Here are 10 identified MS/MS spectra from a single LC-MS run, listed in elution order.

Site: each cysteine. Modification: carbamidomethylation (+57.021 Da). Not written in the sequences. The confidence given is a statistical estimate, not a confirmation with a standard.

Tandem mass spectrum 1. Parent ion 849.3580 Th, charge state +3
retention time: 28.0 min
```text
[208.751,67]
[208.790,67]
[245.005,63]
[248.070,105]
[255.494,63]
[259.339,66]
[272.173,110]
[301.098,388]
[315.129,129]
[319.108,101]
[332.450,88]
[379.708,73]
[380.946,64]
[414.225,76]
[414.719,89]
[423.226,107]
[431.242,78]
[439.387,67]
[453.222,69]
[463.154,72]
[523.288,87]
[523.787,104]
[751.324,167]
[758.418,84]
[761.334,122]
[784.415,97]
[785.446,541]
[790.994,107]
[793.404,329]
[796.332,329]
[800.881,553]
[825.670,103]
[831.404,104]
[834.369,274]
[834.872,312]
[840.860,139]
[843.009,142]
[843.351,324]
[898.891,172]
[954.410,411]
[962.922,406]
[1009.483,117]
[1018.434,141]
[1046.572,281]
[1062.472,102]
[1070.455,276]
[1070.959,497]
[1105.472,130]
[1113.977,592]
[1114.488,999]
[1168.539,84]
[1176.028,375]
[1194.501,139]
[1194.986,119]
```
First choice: ASCSSQQEFQDHMSEPQHQQR via the M+1 peak [fairly high]
Assignments:
b3-H2O: 301.10
b3: 319.11
y3: 431.24
y7-NH3^2+: 453.22
y6: 793.40
y19^3+: 796.33
y13^2+: 834.37
y13^2+ iso1: 834.87
parent-H2O^3+: 843.01
parent-NH3^3+: 843.35
y14^2+: 898.89
y15-NH3^2+: 954.41
y15^2+: 962.92
y8: 1009.48
y16-NH3^2+: 1018.43
y17^2+: 1070.46
y17^2+ iso1: 1070.96
y18-NH3^2+: 1105.47
y18^2+: 1113.98
y18^2+ iso1: 1114.49

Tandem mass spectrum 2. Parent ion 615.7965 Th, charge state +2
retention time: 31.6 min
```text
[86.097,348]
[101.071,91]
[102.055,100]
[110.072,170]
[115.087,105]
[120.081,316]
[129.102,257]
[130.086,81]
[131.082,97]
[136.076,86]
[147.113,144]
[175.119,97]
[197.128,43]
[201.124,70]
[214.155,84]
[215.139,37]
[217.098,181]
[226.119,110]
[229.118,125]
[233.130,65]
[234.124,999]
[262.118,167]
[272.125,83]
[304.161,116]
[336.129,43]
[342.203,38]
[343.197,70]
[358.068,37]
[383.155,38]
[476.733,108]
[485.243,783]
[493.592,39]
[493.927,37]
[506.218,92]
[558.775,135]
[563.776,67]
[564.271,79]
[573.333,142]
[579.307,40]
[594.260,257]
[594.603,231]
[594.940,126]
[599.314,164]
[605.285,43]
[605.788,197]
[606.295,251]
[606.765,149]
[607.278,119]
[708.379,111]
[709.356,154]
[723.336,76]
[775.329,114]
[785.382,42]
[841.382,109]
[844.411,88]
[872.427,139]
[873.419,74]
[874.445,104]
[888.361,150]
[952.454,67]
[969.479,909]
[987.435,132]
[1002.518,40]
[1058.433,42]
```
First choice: NFPYYRENK [high]
Assignments:
imm(E): 102.06
imm(F): 120.08
y1-H2O: 129.10
y1-NH3: 130.09
imm(Y): 136.08
y1: 147.11
a2: 234.12
b2: 262.12
y7-NH3^2+: 476.73
y7^2+: 485.24
y8^2+: 558.78
parent-NH3^2+: 607.28
y5: 709.36
y6: 872.43
y7-NH3: 952.45
y7: 969.48

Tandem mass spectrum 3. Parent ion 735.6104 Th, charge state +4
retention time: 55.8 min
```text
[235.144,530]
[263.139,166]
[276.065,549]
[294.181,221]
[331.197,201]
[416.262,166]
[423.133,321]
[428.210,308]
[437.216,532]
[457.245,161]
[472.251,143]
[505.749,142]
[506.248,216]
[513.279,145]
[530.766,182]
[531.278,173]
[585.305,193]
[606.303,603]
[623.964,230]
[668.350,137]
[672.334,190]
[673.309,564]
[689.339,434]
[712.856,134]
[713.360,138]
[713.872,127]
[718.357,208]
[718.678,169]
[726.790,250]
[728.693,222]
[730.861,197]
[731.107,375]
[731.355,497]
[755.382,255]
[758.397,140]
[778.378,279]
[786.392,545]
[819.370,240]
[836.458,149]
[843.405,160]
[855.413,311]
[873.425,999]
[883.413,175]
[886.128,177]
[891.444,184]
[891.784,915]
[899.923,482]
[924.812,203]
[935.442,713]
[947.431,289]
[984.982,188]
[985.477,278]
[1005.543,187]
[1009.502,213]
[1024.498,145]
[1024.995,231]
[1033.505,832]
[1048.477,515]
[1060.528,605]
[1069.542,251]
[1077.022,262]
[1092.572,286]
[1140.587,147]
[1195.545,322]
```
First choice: RLNECISPVANEMNHLPAHSHDLQR via the M+1 peak [fairly high]
Assignments:
y3: 416.26
b7-H2O^2+: 428.21
b7^2+: 437.22
b4: 513.28
y9^2+: 530.77
y16^3+: 623.96
y5: 668.35
b5: 673.31
y18^3+: 689.34
y12^2+: 712.86
y12^2+ iso1: 713.36
y19^3+: 718.36
b19^3+: 728.69
parent-H2O^4+: 730.86
parent-NH3^4+: 731.11
parent-NH3^4+ iso1: 731.36
y6: 755.38
a6: 758.40
y13^2+: 778.38
b6: 786.39
b7-H2O: 855.41
b7: 873.43
b15^2+: 883.41
y15^2+: 899.92
y16^2+: 935.44
y17^2+: 984.98
y17^2+ iso1: 985.48
y18-H2O^2+: 1024.50
y18-NH3^2+: 1025.00
y18^2+: 1033.51
y9: 1060.53
b9: 1069.54
y19^2+: 1077.02
b10: 1140.59

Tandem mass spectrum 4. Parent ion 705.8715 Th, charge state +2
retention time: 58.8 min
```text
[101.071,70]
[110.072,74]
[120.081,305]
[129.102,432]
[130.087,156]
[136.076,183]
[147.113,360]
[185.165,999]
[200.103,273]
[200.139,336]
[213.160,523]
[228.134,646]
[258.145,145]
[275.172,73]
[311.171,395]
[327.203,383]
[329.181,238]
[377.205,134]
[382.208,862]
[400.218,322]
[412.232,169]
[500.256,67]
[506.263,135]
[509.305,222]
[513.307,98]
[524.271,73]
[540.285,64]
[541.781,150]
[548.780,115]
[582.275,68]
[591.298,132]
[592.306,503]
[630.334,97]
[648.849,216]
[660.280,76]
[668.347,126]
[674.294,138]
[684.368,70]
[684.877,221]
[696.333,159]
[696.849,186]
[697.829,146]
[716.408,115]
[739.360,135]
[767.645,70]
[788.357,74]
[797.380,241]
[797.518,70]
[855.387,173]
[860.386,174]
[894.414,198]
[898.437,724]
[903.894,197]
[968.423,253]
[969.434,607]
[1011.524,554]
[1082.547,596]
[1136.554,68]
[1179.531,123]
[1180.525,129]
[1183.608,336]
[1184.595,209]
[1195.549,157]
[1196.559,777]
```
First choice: (carb)-ALTALTEQQHQK [high]
Assignments:
imm(Q): 101.07
imm(H): 110.07
y1-H2O: 129.10
y1-NH3: 130.09
y1: 147.11
a2: 200.14
b2: 228.13
y2-NH3: 258.15
y2: 275.17
b3-H2O: 311.17
b3: 329.18
b4-H2O: 382.21
b4: 400.22
y3: 412.23
y8^2+: 506.26
b5: 513.31
y4: 540.29
y9^2+: 541.78
y10^2+: 592.31
y11^2+: 648.85
y5: 668.35
y6: 797.38
y7: 898.44
y8: 1011.52
y9: 1082.55
b10: 1136.55
y10: 1183.61

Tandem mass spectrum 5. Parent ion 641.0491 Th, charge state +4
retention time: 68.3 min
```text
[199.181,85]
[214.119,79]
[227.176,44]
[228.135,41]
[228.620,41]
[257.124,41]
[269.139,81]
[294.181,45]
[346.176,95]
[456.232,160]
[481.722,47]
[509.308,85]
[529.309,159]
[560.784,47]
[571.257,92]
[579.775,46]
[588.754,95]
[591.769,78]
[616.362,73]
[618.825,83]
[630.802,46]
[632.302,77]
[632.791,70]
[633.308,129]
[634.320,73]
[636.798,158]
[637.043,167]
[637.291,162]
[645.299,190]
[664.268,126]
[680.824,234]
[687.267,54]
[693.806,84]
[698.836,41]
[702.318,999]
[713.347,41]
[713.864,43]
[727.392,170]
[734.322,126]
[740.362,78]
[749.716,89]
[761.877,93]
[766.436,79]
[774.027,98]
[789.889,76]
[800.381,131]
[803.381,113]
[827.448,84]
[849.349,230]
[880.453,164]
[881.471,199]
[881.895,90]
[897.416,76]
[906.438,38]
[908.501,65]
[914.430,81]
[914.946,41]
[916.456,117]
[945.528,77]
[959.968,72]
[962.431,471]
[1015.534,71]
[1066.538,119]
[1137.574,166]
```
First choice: (carb)-RDSFDDRGPSLNPVLDYDHGSR [fairly high]
Assignments:
internal LN: 228.14
y4^2+: 228.62
y4: 456.23
y8^2+: 481.72
y5: 571.26
y10^2+: 579.78
b10^2+: 588.75
y17^3+: 633.31
y11^2+: 636.80
b11^2+: 645.30
b5: 664.27
b12-NH3^2+: 693.81
b12^2+: 702.32
y6: 734.32
b14^2+: 800.38
y7: 849.35
b16^2+: 914.43
y8: 962.43

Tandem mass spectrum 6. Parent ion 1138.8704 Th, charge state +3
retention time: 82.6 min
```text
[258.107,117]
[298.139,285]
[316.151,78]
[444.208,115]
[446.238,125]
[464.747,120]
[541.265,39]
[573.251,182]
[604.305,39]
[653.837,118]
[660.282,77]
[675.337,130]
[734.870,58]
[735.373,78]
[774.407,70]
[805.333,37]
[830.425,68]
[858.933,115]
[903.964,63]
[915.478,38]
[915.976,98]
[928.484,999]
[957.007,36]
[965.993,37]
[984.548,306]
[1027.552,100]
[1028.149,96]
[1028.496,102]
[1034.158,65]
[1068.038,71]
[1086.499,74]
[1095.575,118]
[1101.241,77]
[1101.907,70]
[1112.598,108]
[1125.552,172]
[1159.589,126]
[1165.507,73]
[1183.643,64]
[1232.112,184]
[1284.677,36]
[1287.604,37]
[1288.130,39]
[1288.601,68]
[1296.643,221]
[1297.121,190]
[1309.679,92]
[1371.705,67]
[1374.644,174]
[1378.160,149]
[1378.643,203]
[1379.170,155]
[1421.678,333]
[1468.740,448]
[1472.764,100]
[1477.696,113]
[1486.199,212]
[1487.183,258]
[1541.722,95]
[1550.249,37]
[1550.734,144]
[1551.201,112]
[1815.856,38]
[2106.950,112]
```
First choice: DTVQESYENVDSLESHIPSQEVPGTQVGQGGK [fairly high]
Assignments:
internal QE: 258.11
b3-H2O: 298.14
b3: 316.15
b4: 444.21
y5: 446.24
y10^2+: 464.75
internal PSQEV: 541.27
b5: 573.25
b6: 660.28
y15^2+: 734.87
y15^2+ iso1: 735.37
y8: 774.41
b7-H2O: 805.33
y10: 928.48
y11: 1027.55
y21^2+: 1068.04
y22^2+: 1125.55
b10: 1165.51
y24^2+: 1232.11
y25-NH3^2+: 1288.13
y25^2+: 1296.64
y14: 1371.71
y26^2+: 1378.16
y27^2+: 1421.68
y15: 1468.74
y28-NH3^2+: 1477.70
y28^2+: 1486.20
y29-NH3^2+: 1541.72
y29^2+: 1550.25

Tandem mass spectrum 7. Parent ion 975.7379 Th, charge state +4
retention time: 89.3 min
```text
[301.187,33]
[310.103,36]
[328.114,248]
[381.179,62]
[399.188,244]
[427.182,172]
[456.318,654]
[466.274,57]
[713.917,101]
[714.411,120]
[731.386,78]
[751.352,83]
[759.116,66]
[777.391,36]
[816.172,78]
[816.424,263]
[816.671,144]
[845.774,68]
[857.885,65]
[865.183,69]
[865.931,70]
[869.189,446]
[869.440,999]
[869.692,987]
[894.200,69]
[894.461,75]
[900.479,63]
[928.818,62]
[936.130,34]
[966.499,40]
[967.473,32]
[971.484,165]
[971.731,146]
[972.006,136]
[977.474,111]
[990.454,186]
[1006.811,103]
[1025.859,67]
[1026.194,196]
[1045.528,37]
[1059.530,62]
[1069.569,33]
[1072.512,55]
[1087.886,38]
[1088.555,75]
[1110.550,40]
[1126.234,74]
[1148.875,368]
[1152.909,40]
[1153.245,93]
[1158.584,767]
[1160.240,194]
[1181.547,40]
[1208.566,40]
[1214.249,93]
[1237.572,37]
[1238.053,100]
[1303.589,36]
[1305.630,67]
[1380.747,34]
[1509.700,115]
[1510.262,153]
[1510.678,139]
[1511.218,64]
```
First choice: (pyro)-QSEVPDSVYQHLVQDRHNENDSGRELVITDPVIK [fairly high]
Assignments:
b3-H2O: 310.10
b3: 328.11
a4: 399.19
b4: 427.18
y4: 456.32
y13^2+: 713.92
y19^3+: 731.39
y24^3+: 928.82
parent-NH3^4+: 971.48
parent-NH3^4+ iso1: 971.73
y26^3+: 1025.86
y26^3+ iso1: 1026.19
y28^3+: 1087.89
y29^3+: 1126.23
b30^3+: 1148.88
y30^3+: 1158.58
b32^3+: 1214.25

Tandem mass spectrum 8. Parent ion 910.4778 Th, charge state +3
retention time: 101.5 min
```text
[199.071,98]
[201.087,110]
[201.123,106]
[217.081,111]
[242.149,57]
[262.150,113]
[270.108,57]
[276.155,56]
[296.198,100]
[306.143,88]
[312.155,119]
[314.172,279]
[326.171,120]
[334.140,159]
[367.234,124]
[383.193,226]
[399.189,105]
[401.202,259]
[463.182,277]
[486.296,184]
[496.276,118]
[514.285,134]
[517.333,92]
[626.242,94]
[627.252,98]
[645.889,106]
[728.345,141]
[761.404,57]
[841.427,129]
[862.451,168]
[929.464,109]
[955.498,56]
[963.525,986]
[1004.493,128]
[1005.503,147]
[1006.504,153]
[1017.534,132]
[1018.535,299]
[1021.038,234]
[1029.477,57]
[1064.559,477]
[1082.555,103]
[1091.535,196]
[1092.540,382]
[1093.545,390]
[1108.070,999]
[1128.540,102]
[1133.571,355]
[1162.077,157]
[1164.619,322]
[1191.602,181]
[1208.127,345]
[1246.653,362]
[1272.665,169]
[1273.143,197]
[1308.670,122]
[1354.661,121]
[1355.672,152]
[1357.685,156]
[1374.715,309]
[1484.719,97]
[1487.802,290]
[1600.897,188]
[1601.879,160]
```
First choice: LAESLSSDPEVLLQIDGVTEDKLEK via the M+1 peak [fairly high]
Assignments:
internal ES-H2O: 199.07
internal AE: 201.09
internal SL: 201.12
internal ES: 217.08
internal LQ: 242.15
y2: 276.16
b3: 314.17
internal PEV: 326.17
b4-H2O: 383.19
b4: 401.20
a5: 486.30
b5-H2O: 496.28
b5: 514.29
y4: 517.33
y6: 761.40
y7: 862.45
y17^2+: 963.53
y9: 1018.54
y18^2+: 1021.04
b10: 1029.48
y19^2+: 1064.56
y20^2+: 1108.07
b11: 1128.54
y10: 1133.57
b22-NH3^2+: 1162.08
y21^2+: 1164.62
y22^2+: 1208.13
y11: 1246.65
y23^2+: 1272.67
y12-NH3: 1357.69
y12: 1374.72
y13: 1487.80
y14: 1600.90

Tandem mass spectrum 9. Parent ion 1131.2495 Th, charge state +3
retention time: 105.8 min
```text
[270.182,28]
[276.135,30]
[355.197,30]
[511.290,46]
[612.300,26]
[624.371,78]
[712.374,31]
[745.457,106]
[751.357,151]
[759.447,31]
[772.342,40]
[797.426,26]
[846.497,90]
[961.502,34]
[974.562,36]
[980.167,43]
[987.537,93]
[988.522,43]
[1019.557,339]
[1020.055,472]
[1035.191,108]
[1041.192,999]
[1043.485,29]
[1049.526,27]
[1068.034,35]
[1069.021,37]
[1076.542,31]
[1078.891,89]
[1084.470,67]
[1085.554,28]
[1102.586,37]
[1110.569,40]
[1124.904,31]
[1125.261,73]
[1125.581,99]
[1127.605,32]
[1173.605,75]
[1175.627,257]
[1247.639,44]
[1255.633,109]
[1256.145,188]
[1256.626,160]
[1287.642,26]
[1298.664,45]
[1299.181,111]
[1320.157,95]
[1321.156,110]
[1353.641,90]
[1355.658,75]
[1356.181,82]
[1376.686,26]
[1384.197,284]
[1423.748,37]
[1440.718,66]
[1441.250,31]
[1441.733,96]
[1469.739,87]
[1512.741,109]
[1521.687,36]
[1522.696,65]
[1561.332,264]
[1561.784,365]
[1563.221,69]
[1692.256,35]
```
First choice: VGIPSGLGAECPSQPPLHGIHIADNNPFNLLR via the M+1 peak [fairly high]
Assignments:
b3: 270.18
internal GIPS: 355.20
b6: 511.29
b7: 624.37
y12^2+: 712.37
y6: 759.45
y14^2+: 797.43
y8: 987.54
y18^2+: 1019.56
y18^2+ iso1: 1020.06
y29^3+: 1041.19
y30^3+: 1078.89
y9-NH3: 1085.55
y9: 1102.59
parent-H2O^3+: 1124.90
parent-NH3^3+: 1125.26
y10: 1173.61
y21^2+: 1175.63
y22^2+: 1255.63
y22^2+ iso1: 1256.15
y23^2+: 1320.16
b14: 1353.64
y24^2+: 1355.66
b27-H2O^2+: 1356.18
y25^2+: 1384.20
y12: 1423.75
y26^2+: 1440.72
y28^2+: 1512.74

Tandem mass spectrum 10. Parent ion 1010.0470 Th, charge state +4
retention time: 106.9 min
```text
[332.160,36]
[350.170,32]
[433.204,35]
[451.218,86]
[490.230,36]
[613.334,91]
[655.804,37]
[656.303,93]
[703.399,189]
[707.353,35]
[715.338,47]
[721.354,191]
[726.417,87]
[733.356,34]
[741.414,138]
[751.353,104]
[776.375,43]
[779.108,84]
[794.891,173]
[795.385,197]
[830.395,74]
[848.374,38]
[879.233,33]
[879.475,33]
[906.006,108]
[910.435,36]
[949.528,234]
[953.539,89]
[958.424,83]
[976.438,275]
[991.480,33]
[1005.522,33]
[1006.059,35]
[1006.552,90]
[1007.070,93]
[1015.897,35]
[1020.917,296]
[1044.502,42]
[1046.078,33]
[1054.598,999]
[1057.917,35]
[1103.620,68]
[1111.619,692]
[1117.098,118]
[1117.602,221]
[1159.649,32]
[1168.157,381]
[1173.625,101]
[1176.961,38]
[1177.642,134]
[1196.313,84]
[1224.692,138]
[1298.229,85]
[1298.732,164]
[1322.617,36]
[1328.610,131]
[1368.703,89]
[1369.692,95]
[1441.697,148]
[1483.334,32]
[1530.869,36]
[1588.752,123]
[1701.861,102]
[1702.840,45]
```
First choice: YSVTGPGADQPPTGIFIINPISGQLSVTKPLDREQIAR via the M+1 peak [fairly high]
Assignments:
b3-H2O: 332.16
b3: 350.17
b4-H2O: 433.20
b4: 451.22
b5-H2O: 490.23
internal PPTGIF: 613.33
y19^3+: 703.40
b8-H2O: 715.34
b8: 733.36
y20^3+: 741.41
y21^3+: 779.11
b9: 848.37
y16^2+: 906.01
y17^2+: 949.53
b10-H2O: 958.42
b10: 976.44
parent-NH3^4+: 1005.52
y18^2+: 1006.06
y18^2+ iso1: 1006.55
y28^3+: 1020.92
y19-NH3^2+: 1046.08
y19^2+: 1054.60
y20^2+: 1111.62
y21-NH3^2+: 1159.65
y21^2+: 1168.16
y33^3+: 1176.96
y22^2+: 1224.69
y23^2+: 1298.23
y23^2+ iso1: 1298.73
b14: 1328.61
b15: 1441.70
y28^2+: 1530.87
b16: 1588.75
b17: 1701.86

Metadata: Species sampled: Homo sapiens. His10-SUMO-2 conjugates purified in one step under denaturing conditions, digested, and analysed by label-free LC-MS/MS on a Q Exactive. Recorded for this sample: strain: U2OS; treatment: untreated; time: 0 h; extract: His10-SUMO-2 conjugate purification (denaturing). Protease used: trypsin. Fragmentation used: HCD.